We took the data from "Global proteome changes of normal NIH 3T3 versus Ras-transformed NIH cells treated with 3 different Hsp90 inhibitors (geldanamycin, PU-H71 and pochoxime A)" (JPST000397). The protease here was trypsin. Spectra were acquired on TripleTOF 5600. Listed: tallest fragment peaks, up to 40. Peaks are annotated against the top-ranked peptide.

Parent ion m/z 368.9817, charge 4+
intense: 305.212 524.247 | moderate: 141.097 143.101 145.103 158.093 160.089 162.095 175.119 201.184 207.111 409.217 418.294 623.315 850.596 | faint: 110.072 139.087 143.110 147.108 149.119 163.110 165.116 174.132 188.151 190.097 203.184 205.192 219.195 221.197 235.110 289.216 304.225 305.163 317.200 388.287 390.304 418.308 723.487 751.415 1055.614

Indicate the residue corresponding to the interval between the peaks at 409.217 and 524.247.
The separation is 115.030, consistent with aspartate (D) at residue mass 115.027.

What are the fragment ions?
{"y1 +R": 175.119, "y3 +SF": 409.217, "y4 +D": 524.247, "y5 +V": 623.315, "y6 +K(+304.21)": 1055.614, "b1 +(+304.21)-L": 418.294, "b2 +K(+304.21)": 850.596, "y1-NH3": 158.093, "y2-NH3": 305.163, "a1": 390.304, "tag ion": 305.212}

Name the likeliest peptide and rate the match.
  (+304.21)-LK(+304.21)VDSFR [firm]

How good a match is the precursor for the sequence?
With a calculated m/z of 368.9816, the error comes to +0.3 ppm.

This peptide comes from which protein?
Proteasome activator complex subunit 3 (Psme3, P61290), residues 13 to 19.